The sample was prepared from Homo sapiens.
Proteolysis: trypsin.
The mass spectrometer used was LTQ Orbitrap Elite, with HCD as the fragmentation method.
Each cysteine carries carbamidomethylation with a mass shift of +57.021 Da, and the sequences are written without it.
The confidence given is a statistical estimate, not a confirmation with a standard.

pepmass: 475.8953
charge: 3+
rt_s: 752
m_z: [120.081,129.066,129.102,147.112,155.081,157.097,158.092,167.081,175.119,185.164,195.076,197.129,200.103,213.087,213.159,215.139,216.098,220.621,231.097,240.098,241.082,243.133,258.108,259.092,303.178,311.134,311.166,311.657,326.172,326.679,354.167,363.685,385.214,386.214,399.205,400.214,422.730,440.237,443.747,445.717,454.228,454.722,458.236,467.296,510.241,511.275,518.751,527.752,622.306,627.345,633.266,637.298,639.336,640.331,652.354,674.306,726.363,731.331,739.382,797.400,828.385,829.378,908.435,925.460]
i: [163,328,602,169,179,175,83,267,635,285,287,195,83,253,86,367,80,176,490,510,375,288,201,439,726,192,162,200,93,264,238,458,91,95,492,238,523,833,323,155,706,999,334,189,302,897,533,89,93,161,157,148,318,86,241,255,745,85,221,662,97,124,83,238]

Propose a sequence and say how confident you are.
- EELEQASQAHGAR - 99%

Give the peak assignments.
y9-NH3 2+ (454.722), y5 (511.275), y4 (440.237), y7 (726.363), y3 (303.178), y9-H2O 2+ (454.228), y8 (797.400), y1 (175.119), y10-H2O 2+ (518.751), internal EQ-H2O (240.098), y8 2+ (399.205), a2 (231.097), y7 2+ (363.685), b2 (259.092), b2-H2O (241.082), internal EL-CO (215.139), internal GA (129.066), y6 (639.336), internal EL (243.133), y9 (925.460), b3-H2O (354.167), internal EQ (258.108), y6-NH3 2+ (311.657), y4 2+ (220.621), y6-NH3 (622.306), y10 2+ (527.752), y9-NH3 (908.435), internal QA (200.103), y1-NH3 (158.092), internal SQ (216.098)

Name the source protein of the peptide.
Nuclear mitotic apparatus protein 1 (NUMA1, Q14980), residues 483 to 495.

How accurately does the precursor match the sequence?
Theoretical m/z 475.8954; mass error -0.2 ppm.

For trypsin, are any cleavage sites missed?
None were missed.